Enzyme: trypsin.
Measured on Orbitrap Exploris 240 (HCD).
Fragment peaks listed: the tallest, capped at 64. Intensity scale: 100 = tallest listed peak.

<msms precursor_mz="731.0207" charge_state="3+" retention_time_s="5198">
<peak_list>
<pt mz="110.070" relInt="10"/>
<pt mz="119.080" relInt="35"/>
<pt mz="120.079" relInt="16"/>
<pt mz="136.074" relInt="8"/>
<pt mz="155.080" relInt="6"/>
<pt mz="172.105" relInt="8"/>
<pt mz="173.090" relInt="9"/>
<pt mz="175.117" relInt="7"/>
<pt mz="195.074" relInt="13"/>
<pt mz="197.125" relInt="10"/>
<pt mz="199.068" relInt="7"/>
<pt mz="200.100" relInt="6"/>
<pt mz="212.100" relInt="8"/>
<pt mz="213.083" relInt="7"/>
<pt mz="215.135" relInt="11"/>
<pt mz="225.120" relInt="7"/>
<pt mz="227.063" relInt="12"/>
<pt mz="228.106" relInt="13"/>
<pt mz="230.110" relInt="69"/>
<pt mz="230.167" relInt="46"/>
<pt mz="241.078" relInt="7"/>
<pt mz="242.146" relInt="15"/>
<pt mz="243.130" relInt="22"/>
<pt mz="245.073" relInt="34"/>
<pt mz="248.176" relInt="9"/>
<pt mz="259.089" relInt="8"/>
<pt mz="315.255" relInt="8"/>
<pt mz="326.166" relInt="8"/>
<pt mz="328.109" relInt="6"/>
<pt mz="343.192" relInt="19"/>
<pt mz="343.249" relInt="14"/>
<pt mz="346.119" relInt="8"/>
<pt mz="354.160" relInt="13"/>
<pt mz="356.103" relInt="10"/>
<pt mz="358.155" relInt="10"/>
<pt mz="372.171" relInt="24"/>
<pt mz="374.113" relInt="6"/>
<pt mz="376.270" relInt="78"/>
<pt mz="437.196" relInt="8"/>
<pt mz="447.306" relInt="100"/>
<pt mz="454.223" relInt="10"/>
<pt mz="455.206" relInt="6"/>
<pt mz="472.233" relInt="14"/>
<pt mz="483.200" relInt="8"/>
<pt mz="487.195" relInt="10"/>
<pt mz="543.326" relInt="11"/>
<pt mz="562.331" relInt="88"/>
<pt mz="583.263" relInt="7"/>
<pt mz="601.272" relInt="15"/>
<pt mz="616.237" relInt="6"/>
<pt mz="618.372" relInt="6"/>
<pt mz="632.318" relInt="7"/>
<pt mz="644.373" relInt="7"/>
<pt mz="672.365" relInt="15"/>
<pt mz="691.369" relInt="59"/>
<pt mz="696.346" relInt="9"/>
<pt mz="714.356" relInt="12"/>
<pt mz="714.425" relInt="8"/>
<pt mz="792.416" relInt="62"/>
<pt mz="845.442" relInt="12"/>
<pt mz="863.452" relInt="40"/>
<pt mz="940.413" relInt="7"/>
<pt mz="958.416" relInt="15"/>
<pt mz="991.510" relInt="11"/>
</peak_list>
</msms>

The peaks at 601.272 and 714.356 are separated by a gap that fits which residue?
The residue matching the gap of 113.084 is leucine or isoleucine (L/I), residue mass 113.084.

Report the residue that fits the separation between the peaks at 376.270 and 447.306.
The residue matching the gap of 71.036 is alanine (A), residue mass 71.037.

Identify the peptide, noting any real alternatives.
TQLEELEDELQATEDAK[+229.1629] (secure)

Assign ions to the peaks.
155.080,int(AT-H2O)
172.105,int(QA-CO)
173.090,int(AT)
200.100,int(QA)
212.100,b2-H2O
213.083,b2-NH3
215.135,int(LE-CO)
225.120,int(LE-H2O)
227.063,int(ED-H2O)
230.110,b2
230.167,cleaved tag
241.078,int(EE-H2O)
242.146,int(QL)
243.130,int(LE)
245.073,int(ED)
259.089,int(EE)
326.166,b3-NH3
328.109,int(TED-H2O)
343.192,b3
346.119,int(TED)
354.160,int(LEE-H2O)
356.103,int(EDE-H2O)
358.155,int(LED)
372.171,int(LEE)
374.113,int(EDE)
376.270,y1
447.306,y2
454.223,b4-H2O
455.206,b4-NH3
472.233,b4
487.195,int(ELED)
562.331,y3
583.263,b5-H2O
601.272,b5
691.369,y4
696.346,b6-H2O
714.356,b6
792.416,y5
845.442,y6-H2O
863.452,y6
940.413,b8-H2O
958.416,b8
991.510,y7

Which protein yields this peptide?
Myosin-10 (Myh10, Q61879), residues 1546 to 1562 (other genes whose proteins hold it: 2).

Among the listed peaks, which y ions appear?
y1, y2, y3, y4, y5, y6 and y7.

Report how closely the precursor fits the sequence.
Calculation gives m/z 731.0320, hence an error of -15.5 ppm.